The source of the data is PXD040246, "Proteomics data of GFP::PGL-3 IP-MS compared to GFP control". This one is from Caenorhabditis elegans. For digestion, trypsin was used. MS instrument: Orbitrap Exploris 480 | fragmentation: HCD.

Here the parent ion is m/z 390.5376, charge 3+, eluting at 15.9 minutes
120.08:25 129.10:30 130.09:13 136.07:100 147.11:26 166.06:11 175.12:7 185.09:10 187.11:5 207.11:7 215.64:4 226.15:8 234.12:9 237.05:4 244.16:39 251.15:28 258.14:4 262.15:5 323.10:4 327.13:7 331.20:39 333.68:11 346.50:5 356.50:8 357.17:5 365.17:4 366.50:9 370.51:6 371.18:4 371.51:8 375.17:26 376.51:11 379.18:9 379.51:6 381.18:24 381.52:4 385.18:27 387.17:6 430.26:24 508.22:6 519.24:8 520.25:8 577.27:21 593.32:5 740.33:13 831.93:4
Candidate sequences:
#1 IHPDGGYVSPK (secure)
Elemental formula: C53H80N14O16 | Mass error: +2.8 ppm | Intensity explained: 58% | From protein: Hunchback-like protein (hbl-1, Q9XYD3) | Residues: 92-102 | Organism: Caenorhabditis elegans
Assigned peaks: 129.10 -> y(1)-H2O, 130.09 -> y(1)-NH3, 136.07 -> imm Y, 147.11 -> y(1), 185.09 -> internal SP, 187.11 -> internal VS, 215.64 -> y(4)²⁺, 226.15 -> y(2)-H2O, 244.16 -> y(2), 251.15 -> b(2), 327.13 -> internal PDGG, 331.20 -> y(3), 430.26 -> y(4), 520.25 -> b(5), 577.27 -> b(6), 593.32 -> y(5), 740.33 -> b(7)